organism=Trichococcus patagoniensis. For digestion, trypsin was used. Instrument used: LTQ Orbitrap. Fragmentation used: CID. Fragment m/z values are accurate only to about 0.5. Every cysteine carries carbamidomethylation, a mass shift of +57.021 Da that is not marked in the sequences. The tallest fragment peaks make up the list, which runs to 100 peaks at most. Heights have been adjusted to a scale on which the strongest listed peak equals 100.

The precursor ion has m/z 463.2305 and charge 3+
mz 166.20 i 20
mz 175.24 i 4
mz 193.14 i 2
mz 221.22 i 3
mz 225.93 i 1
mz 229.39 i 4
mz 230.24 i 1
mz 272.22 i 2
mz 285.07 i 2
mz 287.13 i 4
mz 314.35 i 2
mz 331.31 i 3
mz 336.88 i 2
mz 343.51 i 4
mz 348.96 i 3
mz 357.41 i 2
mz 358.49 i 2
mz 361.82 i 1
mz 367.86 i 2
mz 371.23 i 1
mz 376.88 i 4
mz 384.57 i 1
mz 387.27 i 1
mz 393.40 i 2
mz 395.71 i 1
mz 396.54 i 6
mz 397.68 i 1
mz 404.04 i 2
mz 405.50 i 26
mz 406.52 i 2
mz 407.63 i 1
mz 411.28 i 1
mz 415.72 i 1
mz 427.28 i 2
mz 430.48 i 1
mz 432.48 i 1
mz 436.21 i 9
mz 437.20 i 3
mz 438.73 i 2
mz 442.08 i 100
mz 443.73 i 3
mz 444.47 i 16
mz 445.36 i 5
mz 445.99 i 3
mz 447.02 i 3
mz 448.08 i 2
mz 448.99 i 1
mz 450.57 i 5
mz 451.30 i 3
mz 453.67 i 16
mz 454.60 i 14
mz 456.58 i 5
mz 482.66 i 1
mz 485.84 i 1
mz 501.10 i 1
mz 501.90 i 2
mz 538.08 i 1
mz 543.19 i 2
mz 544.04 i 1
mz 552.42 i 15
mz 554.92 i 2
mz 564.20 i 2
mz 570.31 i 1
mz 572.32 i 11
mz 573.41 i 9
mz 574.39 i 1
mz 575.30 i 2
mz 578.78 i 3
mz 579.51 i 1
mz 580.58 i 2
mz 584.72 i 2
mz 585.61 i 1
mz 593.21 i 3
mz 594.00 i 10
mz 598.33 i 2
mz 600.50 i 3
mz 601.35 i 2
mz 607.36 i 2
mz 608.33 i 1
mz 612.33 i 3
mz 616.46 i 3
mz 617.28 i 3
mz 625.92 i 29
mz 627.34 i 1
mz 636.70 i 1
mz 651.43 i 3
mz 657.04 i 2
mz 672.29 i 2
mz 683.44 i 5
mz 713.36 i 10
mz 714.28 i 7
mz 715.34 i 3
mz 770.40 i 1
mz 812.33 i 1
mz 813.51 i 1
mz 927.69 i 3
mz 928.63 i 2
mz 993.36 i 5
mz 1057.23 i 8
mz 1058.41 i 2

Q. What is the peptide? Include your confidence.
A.
1. HM(ox)TDGVLATDRR, 0.99

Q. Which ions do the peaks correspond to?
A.
y2²⁺: 166.20
y1: 175.24
b2: 285.07
y2: 331.31
b11³⁺: 405.50
y8²⁺: 444.47
y9²⁺: 501.90
y10²⁺: 552.42
b11²⁺: 607.36
y11²⁺: 625.92
y6-H2O: 713.36
b10: 1057.23
b10+i: 1058.41

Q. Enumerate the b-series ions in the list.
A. b2, b10 and b11.

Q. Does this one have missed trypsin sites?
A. The peptide has 1, after R11.

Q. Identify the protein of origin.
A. histidine kinase (C8U37_11757, A0A2T5IF41), residues 272 to 283.

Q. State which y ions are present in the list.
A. y1, y2, y8, y9, y10 and y11.